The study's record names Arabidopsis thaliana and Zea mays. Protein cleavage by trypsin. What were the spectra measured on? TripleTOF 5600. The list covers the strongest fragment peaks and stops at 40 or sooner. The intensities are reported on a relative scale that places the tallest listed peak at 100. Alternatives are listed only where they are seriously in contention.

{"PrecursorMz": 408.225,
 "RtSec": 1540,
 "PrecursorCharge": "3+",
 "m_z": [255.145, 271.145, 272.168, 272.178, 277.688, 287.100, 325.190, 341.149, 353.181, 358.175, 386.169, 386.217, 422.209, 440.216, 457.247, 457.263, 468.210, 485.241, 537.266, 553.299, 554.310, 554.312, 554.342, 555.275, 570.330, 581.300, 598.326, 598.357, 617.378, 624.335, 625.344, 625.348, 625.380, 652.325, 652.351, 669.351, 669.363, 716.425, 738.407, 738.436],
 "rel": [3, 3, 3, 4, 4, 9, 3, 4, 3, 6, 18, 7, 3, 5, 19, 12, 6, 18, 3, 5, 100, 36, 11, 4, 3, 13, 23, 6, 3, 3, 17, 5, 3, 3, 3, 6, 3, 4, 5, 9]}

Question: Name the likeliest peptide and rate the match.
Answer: DGNVVLAPANPR (secure)

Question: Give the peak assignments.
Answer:
mz,ion
255.15,y2-NH3
271.15,GNV internal
272.17,y2
287.10,b3
358.18,a4
386.17,b4
386.22,y3
440.22,y4-NH3
457.25,y4
468.21,b5-NH3
485.24,b5
537.27,y5-NH3
554.31,y5
554.31,y11 2+
570.33,a6
581.30,b6-NH3
598.33,b6
625.34,y6
652.33,b7-NH3
669.35,b7
738.44,y7

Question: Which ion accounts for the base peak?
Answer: m/z 554.310 = y5; the last 5 residues (PANPR), charge 1+.

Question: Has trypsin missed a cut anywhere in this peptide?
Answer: No, none.

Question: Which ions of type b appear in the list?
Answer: b3, b4, b5, b6 and b7.